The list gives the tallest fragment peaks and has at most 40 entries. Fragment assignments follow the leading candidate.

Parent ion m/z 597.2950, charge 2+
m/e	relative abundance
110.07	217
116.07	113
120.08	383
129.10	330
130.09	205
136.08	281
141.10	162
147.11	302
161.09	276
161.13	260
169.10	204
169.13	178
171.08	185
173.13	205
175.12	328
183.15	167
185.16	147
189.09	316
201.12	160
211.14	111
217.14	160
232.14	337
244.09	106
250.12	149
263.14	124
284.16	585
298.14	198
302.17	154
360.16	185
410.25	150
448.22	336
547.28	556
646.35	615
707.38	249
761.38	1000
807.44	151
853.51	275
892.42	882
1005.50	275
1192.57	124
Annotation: [(175.12, "y1 +R"), (232.14, "y2 +G"), (448.22, "y4 +SE"), (547.28, "y5 +V"), (646.35, "y6 +V"), (761.38, "y7 +D"), (892.42, "y8 +M"), (1005.50, "y9 +L"), (189.09, "b2 +TS"), (302.17, "b3 +L"), (171.08, "b2-H2O"), (284.16, "b3-H2O"), (161.09, "a2"), (173.13, "internal-SL-CO"), (201.12, "internal-SL"), (360.16, "internal-LMD")]
Suggested sequence: TSLMDVVSEGR
Match probability: 99%
Chemical formula: C48H84N14O19S; Mass error: -0.3 ppm; Bond coverage: 8 of 10; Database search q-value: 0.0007; Observed mass: 1192.575 Da; Residues whose order the peaks leave open: T1-S2, S8-E9

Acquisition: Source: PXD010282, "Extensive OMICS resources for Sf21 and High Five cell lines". Organisms in this study: Spodoptera frugiperda and Trichoplusia ni. Recorded for this sample: strain: Sf21; material: cells; extract: tryptic peptides, high pH reversed-phase prefractionated; method: MaxQuant Andromeda peak list, HCD FTMS. Digestion: trypsin. Fragment m/z values are singly charged equivalents where a charge could be assigned, and as recorded otherwise.